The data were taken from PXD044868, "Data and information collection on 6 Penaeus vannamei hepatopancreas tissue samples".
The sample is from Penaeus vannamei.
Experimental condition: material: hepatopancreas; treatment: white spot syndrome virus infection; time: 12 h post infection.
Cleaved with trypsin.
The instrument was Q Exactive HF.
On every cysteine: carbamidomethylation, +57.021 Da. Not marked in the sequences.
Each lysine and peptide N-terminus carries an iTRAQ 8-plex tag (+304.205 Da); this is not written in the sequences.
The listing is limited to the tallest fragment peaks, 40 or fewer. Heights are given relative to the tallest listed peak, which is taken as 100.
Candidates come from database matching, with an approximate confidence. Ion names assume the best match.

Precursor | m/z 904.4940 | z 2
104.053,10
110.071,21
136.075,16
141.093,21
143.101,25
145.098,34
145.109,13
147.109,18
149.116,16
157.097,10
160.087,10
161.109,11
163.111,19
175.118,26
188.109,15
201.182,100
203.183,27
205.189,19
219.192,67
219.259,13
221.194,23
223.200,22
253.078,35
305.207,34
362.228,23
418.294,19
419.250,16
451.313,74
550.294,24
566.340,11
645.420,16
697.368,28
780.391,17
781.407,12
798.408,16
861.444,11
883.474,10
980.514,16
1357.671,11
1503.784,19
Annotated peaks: 104.053 is imm M; 305.207 is intact tag; 362.228 is b1; 419.250 is b2; 451.313 is y1; 550.294 is b3; 566.340 is y2; 697.368 is b4; 780.391 is b5-H2O; 798.408 is b5; 980.514 is b7-H2O; 1357.671 is b10
Leading candidate: GGMFTLSIMDK
Confidence in the match: very strong
Molecular formula: C66[13C]14H134N18[15N]2O22S2
Calculated monoisotopic mass: 1806.9833 Da
Explained intensity: 30%
Measured neutral mass: 1806.973 Da